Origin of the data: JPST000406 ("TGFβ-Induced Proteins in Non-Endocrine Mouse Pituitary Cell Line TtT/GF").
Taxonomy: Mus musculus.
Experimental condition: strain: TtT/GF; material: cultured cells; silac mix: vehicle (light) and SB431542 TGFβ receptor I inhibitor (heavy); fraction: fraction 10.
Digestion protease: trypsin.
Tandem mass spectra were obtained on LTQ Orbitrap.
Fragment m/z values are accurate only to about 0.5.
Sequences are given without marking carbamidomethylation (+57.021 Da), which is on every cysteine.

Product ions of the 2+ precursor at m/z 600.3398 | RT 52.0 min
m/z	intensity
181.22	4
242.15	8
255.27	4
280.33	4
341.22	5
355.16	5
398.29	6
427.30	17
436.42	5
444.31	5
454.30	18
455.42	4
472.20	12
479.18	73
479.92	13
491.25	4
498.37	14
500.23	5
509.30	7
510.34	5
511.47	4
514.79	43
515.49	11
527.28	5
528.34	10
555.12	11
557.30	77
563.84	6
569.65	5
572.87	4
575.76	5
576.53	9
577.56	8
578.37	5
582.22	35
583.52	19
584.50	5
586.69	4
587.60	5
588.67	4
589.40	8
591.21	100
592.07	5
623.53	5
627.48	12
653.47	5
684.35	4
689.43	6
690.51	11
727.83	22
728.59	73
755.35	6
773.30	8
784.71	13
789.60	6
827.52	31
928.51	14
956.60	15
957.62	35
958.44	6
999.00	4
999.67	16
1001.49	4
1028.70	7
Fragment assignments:
* 181.22 = y1
* 280.33 = y2
* 427.30 = y3
* 498.37 = y4
* 627.48 = y5
* 728.59 = y6
* 827.52 = y7
* 928.51 = y8
* 999.67 = y9
* 472.20 = b5
* 773.30 = b8
* 355.16 = b4-H2O
* 454.30 = b5-H2O
* 684.35 = b7-H2O
* 755.35 = b8-H2O
* 1001.49 = b10-H2O
* 444.31 = a5
* 591.21 = precursor-H2O²⁺
* 455.42 = b5-H2O M+1
Top hit: LSATVTEAFVR(+6)
Reliability: 0.99
Mods: a heavy SILAC label on R11 | Formula: C47[13C]6H88N14O17 | Calculated mass: 1198.6653 Da | Bonds covered: 9 of 10 | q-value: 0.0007 | From protein: Valine--tRNA ligase (Vars1, Q9Z1Q9) | Taxon: Mus musculus | Measured neutral mass: 1198.665 Da